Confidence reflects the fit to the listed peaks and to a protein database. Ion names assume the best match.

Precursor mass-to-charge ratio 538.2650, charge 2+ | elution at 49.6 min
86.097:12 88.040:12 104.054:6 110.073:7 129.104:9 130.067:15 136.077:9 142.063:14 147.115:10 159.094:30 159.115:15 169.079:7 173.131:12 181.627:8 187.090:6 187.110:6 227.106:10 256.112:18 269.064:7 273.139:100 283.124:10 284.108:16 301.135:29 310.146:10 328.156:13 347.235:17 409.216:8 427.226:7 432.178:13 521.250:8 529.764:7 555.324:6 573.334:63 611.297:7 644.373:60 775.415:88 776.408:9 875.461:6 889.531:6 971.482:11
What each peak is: 147.12 [y1] | 347.24 [y3] | 573.33 [y5] | 644.37 [y6] | 775.42 [y7] | 301.14 [b2] | 432.18 [b3] | 129.10 [y1-H2O] | 555.32 [y5-H2O] | 283.12 [b2-H2O] | 284.11 [b2-NH3] | 273.14 [a2] | 529.76 [precursor-NH3++] | 227.11 [internal PE] | 310.15 [internal PET-H2O] | 328.16 [internal PET] | 427.23 [internal PETV] | 104.05 [imm(M)] | 159.09 [imm(W)]
Proposed peptides: {"NWMAPETVK": 0.99}
PTMs: none
Monoisotopic mass: 1074.5168 Da
Matched intensity: 71%
Observed mass: 1074.515 Da
Order not shown by the fragments: N1-W2, P5-E6, T7-V8

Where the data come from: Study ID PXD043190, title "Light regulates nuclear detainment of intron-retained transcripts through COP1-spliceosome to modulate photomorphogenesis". Sample origin: Arabidopsis thaliana. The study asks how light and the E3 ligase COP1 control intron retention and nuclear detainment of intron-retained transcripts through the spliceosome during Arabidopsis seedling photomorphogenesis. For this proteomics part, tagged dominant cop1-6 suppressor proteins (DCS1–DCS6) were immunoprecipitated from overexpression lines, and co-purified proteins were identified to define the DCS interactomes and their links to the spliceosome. Sample details: genotype: DCS3 overexpression (HA tag); treatment: immunoprecipitation bait DCS3 (HA tag). The peptides come from proteins digested with trypsin. Tandem mass spectra were obtained on Orbitrap Fusion by means of HCD fragmentation.